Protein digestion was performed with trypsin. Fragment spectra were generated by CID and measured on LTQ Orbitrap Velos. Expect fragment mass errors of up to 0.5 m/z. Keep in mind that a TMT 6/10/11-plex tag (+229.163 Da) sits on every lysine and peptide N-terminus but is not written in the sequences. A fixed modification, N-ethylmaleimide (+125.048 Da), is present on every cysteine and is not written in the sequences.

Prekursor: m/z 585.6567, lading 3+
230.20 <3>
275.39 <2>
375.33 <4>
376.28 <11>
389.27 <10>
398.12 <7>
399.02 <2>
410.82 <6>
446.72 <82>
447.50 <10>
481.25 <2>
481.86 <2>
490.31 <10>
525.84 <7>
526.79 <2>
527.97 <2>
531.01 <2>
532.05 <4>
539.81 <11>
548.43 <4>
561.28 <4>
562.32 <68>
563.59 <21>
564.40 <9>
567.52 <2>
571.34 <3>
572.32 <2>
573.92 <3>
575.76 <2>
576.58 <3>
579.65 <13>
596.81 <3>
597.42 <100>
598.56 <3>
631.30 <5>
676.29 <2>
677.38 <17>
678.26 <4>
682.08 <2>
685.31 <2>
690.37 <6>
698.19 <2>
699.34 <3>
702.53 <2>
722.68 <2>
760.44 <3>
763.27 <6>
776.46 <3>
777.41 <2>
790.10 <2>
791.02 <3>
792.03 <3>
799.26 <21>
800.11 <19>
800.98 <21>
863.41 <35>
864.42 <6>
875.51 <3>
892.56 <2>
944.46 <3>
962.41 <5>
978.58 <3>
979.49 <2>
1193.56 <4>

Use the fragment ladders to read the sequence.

Converting the precursor at m/z 585.6567 (3+) to neutral mass gives 1753.948 Da.

y ladder, starting at 19.018 for water plus a proton, read from the C-terminus:
y1 376.28: +357.26 = K(+229.16)
y2 562.32: +186.04 = W
y3 677.38: +115.06 = D
y4 776.46: +99.08 = V
y5 863.41: +86.95 = S
y6 978.58: +115.17 = D
Mass difference, last y ion to MH+: 776.38 = a gap (residues unknown)

We read the b series from the N-terminus, starting from a proton (1.007):
b? 892.56: +891.55 = a gap (residues unknown)
b? 1193.56: +301.00 = possibly D + W
Gap from the last b ion to MH+ - H2O: 543.38 = possibly K(+229.16) + W

Putting the steps together: [gap 776.38]DSVDWK. This is not a full sequence.

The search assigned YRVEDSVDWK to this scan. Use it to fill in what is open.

776.38: [+229.1629]-YRVE, 776.438 by calculation
Calculated mass 1753.940 Da; observed 1753.948 Da.

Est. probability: 99%
Fragment ions:
- y1, 376.28
- b4++, 389.27
- b5++, 446.72
- b7++, 539.81
- y2, 562.32
- parent-H2O+++, 579.65
- b8++, 597.42
- b3-NH3, 631.30
- y3, 677.38
- y3 isotope, 678.26
- b9++, 690.37
- b4-NH3, 760.44
- y4, 776.46
- y5, 863.41
- y5 isotope, 864.42
- b5, 892.56
- y6, 978.58
- b8, 1193.56